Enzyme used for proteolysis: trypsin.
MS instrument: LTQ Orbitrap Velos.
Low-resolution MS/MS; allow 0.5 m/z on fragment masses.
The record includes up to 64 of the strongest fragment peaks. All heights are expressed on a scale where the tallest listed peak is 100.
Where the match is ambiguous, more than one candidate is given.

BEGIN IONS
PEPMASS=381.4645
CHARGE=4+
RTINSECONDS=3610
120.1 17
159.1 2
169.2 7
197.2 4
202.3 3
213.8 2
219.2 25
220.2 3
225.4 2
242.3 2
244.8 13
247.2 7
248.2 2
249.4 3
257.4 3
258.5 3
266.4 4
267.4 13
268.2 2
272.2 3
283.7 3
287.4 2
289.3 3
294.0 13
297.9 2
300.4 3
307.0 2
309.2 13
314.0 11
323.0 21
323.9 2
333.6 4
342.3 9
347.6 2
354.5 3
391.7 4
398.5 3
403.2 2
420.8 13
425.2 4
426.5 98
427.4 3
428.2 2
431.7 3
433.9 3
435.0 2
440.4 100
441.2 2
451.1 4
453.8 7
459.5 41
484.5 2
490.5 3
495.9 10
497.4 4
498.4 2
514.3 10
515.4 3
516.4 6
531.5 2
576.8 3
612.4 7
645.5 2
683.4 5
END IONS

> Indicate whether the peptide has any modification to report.
No, none.

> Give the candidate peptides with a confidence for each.
1) FVRIQPVAWHNR [confident, 99%]

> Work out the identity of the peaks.
  120.1 imm(F)
  159.1 imm(W)
  219.2 a_2
  247.2 b_2
  294.0 y_7^3
  323.0 b_5^2
  342.3 y_5^2
  403.2 b_3
  420.8 b_7^2
  426.5 y_10^3
  440.4 y_7^2
  459.5 y_11^3
  516.4 b_4
  612.4 y_4
  683.4 y_5

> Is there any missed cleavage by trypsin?
1, located after R3.

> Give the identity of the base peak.
You are looking at y_7^2 at m/z 440.4, which corresponds to the last 7 residues (PVAWHNR), charge 2+.

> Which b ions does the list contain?
b2, b3, b4, b5 and b7.